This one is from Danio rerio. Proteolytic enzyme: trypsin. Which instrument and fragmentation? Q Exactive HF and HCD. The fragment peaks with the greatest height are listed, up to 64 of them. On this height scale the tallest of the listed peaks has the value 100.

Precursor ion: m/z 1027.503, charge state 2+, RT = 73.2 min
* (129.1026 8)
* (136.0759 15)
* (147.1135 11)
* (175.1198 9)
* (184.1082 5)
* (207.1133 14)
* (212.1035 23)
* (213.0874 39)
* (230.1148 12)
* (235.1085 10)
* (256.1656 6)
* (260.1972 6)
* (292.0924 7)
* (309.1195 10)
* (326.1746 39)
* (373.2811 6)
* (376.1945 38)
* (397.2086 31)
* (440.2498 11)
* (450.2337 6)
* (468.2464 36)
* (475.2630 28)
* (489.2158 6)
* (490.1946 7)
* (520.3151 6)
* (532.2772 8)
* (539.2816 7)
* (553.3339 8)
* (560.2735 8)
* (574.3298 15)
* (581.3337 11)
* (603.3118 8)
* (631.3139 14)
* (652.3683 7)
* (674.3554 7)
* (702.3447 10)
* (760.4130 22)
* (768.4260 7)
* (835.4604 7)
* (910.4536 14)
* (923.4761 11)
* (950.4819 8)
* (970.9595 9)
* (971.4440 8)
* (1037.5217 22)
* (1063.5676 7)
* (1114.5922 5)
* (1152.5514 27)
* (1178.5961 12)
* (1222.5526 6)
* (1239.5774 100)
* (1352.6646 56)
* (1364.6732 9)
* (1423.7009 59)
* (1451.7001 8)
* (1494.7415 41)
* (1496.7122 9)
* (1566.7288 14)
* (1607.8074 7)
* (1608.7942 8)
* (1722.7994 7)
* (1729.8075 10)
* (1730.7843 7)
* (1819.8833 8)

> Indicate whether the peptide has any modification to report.
None.

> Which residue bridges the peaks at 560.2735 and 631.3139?
Subtraction gives 71.0404, which matches the residue mass of alanine (A) (71.0371).

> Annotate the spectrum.
m/z 175.1198: y1 +R
m/z 376.1945: y3 +SN
m/z 475.2630: y4 +V
m/z 574.3298: y5 +V
m/z 760.4130: y6 +W
m/z 923.4761: y7 +Y
m/z 1037.5217: y8 +N
m/z 1152.5514: y9 +D
m/z 1239.5774: y10 +S
m/z 1352.6646: y11 +L
m/z 1423.7009: y12 +A
m/z 1494.7415: y13 +A
m/z 1607.8074: y14 +L
m/z 1819.8833: y16 +PD
m/z 910.4536: y16^2
m/z 235.1085: b2 +AY
m/z 560.2735: b5 +PDL
m/z 631.3139: b6 +A
m/z 702.3447: b7 +A
m/z 1222.5526: y10-17
m/z 207.1133: a2
m/z 532.2772: a5
m/z 603.3118: a6
m/z 674.3554: a7
m/z 213.0874: internal PD
m/z 256.1656: internal LAA
m/z 326.1746: internal PDL
m/z 397.2086: internal PDLA
m/z 468.2464: internal PDLAA
m/z 581.3337: internal PDLAAL
m/z 136.0759: imm. Y

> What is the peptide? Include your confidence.
AYPDLAALSDNYWVVSNR
Match confidence: 99%
Further peaks fit a co-eluting peptide: NPNYDSWDLDSDIM(+15.99)LIK, charge 2, m/z 1027.97; its peaks: y1 147.1135, b2 212.1035, y2 260.1972, y3 373.2811, y4 520.3151, y7 835.4604, y9 1063.5676, y10 1178.5961, y11 1364.6732, y14 1729.8075